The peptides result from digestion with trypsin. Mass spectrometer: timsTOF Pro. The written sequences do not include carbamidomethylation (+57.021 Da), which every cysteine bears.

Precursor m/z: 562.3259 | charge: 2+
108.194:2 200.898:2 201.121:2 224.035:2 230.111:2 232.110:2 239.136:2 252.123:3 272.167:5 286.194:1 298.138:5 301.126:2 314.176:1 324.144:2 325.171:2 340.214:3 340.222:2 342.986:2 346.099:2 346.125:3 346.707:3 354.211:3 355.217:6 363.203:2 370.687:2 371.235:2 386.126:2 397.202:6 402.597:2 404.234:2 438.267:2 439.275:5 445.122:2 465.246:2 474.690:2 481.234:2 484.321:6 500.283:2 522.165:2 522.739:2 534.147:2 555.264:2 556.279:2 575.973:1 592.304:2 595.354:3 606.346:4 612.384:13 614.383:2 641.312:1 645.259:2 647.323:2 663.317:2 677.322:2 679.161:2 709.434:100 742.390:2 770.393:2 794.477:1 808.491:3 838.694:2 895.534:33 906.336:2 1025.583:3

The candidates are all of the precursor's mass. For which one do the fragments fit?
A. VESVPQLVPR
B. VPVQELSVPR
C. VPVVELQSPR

Candidate A: VESVPQLVPR. The b and y ion matches total 8 for A, 2 for B and 1 for C.

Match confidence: confident
Fragment annotation:
y2	272.17
y3	371.24
y4	484.32
y5	612.38
y6	709.43
y6(2+)	355.22
y7	808.49
y8	895.53
y3-17	354.21
y5-17	595.35
y6-17(2+)	346.71
b3-18	298.14
b4-18	397.20
a2	201.12
VPQL internal	438.27